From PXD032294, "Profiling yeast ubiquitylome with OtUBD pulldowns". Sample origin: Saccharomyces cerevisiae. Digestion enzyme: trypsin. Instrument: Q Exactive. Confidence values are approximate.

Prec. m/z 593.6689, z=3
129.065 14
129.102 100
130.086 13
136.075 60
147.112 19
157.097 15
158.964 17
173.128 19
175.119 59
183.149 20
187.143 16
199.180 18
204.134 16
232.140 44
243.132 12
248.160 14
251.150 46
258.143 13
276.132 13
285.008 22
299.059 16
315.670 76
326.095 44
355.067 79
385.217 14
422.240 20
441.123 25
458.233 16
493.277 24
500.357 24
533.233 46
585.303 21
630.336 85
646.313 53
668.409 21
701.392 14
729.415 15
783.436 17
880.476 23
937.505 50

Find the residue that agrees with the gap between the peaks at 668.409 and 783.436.
The gap is 115.027, which matches asparagine (N) with deamidation, residue mass 115.027.

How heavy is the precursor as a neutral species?
1777.985 Da. Working: subtract the proton mass 1.00728 from the m/z, then multiply by 3.

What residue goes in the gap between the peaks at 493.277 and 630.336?
The match is histidine (H): gap 137.059, residue mass 137.059.

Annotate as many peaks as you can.
147.11	y1
248.16	y2
385.22	y3
668.41	y6
783.44	y7
880.48	y8
937.51	y9
251.15	b2
493.28	b4
630.34	b5
315.67	b5++
129.10	y1-H2O
130.09	y1-NH3

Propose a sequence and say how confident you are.
HLIEHVLGPN[Deamidated]GLLHTK
Conf.: secure

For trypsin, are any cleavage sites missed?
Missed cleavages: none.

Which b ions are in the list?
b2, b4 and b5.

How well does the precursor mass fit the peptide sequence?
Using the theoretical m/z of 593.6686, one obtains an error of +0.5 ppm.